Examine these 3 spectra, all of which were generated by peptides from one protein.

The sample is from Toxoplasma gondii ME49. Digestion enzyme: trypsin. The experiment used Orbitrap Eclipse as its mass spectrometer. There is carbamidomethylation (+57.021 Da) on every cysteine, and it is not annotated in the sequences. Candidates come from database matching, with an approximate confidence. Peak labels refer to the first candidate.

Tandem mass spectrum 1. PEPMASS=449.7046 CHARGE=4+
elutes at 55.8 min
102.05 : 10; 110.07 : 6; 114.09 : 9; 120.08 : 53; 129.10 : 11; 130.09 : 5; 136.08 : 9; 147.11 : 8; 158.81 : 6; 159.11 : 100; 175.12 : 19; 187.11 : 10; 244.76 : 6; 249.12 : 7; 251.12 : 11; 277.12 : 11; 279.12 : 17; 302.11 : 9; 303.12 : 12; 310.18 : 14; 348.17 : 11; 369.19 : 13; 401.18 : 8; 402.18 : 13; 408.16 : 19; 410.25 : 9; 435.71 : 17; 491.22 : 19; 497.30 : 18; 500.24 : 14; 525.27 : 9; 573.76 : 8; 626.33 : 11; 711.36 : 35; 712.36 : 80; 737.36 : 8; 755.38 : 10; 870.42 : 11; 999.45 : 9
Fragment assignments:
175.12,y1 +R
497.30,y4 +GHK
626.33,y5 +E
755.38,y6 +E
870.42,y7 +D
435.71,y7++
999.45,y8 +E
500.24,y8++
573.76,y9++ +F
279.12,b2 +MF
408.16,b3 +E
737.36,y6-H2O
369.19,y6-H2O++
491.22,y8-H2O++
251.12,a2
249.12,int(FE-CO)
277.12,int(FE)
102.05,immonium E
110.07,immonium H
120.08,immonium F
Suggested sequence: MFEIEFEDEEGHKR
Match probability: 0.99

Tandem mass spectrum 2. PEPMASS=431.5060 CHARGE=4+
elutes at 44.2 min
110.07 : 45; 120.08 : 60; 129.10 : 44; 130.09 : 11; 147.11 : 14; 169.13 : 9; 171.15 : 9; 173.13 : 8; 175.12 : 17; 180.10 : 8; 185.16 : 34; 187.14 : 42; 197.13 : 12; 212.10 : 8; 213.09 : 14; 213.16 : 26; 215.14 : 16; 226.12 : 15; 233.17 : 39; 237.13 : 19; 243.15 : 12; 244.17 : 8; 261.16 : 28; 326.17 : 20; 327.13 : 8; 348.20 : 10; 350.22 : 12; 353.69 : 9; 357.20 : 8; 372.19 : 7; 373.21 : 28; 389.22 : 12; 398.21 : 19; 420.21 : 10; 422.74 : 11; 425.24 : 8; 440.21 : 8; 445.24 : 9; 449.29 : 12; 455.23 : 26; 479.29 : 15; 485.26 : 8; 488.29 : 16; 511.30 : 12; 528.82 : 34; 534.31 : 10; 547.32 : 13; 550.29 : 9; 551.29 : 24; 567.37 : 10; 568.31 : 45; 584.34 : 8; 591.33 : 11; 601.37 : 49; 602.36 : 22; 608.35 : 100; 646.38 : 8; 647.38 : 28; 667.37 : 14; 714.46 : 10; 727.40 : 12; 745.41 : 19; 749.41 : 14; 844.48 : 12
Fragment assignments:
147.11,y1 +K
261.16,y2 +N
398.21,y3 +H
511.30,y4 +L
608.35,y5 +P
745.41,y6 +H
373.21,y6++
844.48,y7 +V
422.74,y7++
479.29,y8++ +L
528.82,y9++ +V
243.15,b2 +KN
455.23,b4 +PD
568.31,b5 +L
667.37,b6 +V
488.29,b13+++
129.10,y1-H2O
130.09,y1-NH3
591.33,y5-NH3
226.12,b2-NH3
550.29,b5-H2O
551.29,b5-NH3
749.41,b7-NH3
185.16,int(LV-CO)
212.10,int(NP)
213.09,int(PD)
213.16,int(LV)
237.13,int(VH)
326.17,int(PDL)
348.20,int(HPL)
350.22,int(LVH)
425.24,int(PDLV)
440.21,int(NPDL)
449.29,int(VLVH)
485.26,int(HPLH)
110.07,immonium H
Suggested sequence: KNPDLVVLVHPLHNK
Match probability: 0.99

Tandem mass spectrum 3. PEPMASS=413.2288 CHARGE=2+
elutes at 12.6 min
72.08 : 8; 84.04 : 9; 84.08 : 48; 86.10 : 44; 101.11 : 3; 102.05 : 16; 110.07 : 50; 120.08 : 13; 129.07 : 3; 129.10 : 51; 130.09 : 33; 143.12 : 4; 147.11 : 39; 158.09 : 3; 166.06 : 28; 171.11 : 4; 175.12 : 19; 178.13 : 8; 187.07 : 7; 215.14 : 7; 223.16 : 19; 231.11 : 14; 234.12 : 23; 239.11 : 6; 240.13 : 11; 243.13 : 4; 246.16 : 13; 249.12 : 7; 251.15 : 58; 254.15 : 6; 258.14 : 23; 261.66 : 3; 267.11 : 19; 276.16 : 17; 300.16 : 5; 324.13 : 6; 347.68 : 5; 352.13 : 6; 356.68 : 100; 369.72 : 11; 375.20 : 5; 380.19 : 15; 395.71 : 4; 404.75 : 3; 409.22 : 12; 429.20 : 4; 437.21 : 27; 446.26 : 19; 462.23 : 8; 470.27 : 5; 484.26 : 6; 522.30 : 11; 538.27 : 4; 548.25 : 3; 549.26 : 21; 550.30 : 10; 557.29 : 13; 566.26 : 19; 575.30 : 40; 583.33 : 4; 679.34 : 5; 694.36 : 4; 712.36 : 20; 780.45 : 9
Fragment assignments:
147.11,y1 +K
276.16,y2 +E
446.26,y4 +GI
575.30,y5 +E
712.36,y6 +H
356.68,y6++
251.15,b2 +LH
380.19,b3 +E
437.21,b4 +G
550.30,b5 +I
679.34,b6 +E
129.10,y1-H2O
130.09,y1-NH3
258.14,y2-H2O
557.29,y5-H2O
347.68,y6-H2O++
223.16,a2
409.22,a4
522.30,a5
143.12,int(GI-CO)
171.11,int(GI)
187.07,int(EG)
215.14,int(IE-CO)
239.11,int(HE-CO)
243.13,int(IE)
267.11,int(HE)
300.16,int(EGI)
324.13,int(HEG)
429.20,int(EGIE)
84.04,immonium E-H2O
84.08,immonium K-NH3
86.10,immonium L/I
101.11,immonium K
102.05,immonium E
110.07,immonium H
Suggested sequence: LHEGIEK
Match probability: 0.99

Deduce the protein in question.
proline--tRNA ligase (TGME49_219850, S8G8I1).

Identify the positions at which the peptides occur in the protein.
KNPDLVVLVHPLHNK (255-269), MFEIEFEDEEGHKR (569-582), LHEGIEK (732-738).

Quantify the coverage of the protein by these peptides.
They cover 36 of 830 residues (4%).